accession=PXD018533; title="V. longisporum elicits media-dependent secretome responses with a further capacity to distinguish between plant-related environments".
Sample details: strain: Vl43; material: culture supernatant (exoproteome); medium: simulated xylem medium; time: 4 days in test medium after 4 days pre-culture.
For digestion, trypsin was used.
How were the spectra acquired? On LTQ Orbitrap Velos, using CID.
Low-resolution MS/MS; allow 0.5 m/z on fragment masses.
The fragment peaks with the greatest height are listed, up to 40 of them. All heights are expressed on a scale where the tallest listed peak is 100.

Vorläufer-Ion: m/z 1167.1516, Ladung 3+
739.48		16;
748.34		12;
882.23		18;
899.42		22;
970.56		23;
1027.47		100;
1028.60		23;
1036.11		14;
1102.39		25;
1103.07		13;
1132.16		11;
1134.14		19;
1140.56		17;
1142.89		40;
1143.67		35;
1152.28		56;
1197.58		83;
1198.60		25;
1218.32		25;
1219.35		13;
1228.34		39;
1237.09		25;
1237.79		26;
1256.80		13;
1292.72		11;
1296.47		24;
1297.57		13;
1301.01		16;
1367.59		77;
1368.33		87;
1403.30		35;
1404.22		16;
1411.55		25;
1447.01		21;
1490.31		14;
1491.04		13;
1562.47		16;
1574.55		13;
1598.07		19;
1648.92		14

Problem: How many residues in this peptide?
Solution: Peptide length = 35 residues.

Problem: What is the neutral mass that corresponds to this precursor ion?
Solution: With 1.00728 as the proton mass, (m/z − 1.00728) × 3 = 3498.433 Da.

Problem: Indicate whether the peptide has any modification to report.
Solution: Yes, it carries carbamidomethylation on C28.

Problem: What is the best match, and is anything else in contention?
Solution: SSDSGSSSAPSDSHSGDLTYYDVGLGAC[+57.0215]GFDDTGK, 99%

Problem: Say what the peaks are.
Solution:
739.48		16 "y7";
748.34		12 "b9-H2O";
882.23		18 "b19 2+";
899.42		22 "y8";
970.56		23 "y9";
1027.47		100 "y10";
1028.60		23 "y10 isotope";
1036.11		14 "b21-H2O 2+ or y31-H2O 3+";
1102.39		25 "b22 2+";
1103.07		13 "?";
1132.16		11 "?";
1134.14		19 "?";
1140.56		17 "y11";
1142.89		40 "?";
1143.67		35 "?";
1152.28		56 "b23 2+ or b13";
1197.58		83 "y12";
1198.60		25 "y12 isotope";
1218.32		25 "y23 2+";
1219.35		13 "?";
1228.34		39 "b25-H2O 2+";
1237.09		25 "b25 2+";
1237.79		26 "?";
1256.80		13 "b26-H2O 2+";
1292.72		11 "?";
1296.47		24 "y13";
1297.57		13 "y13 isotope";
1301.01		16 "b27 2+";
1367.59		77 "y26 2+";
1368.33		87 "?";
1403.30		35 "y27 2+";
1404.22		16 "?";
1411.55		25 "y14";
1447.01		21 "y28 2+";
1490.31		14 "y29 2+";
1491.04		13 "?";
1562.47		16 "y31 2+";
1574.55		13 "y15";
1598.07		19 "b32 2+";
1648.92		14 "b33 2+"

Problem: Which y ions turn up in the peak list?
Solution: y7, y8, y9, y10, y11, y12, y13, y14, y15, y23, y26, y27, y28, y29 and y31.

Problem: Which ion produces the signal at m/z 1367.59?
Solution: The signal at m/z 1367.59 is annotated y26 2+: the last 26 residues (PSDSHSGDLTYYDVGLGACGFDDTGK), charge 2+.

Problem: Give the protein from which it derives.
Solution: RlpA-like protein double-psi beta-barrel domain-containing protein (BN1723_009397, A0A0G4KPB3), residues 185 to 219; it is shared, with other genes numbering 3.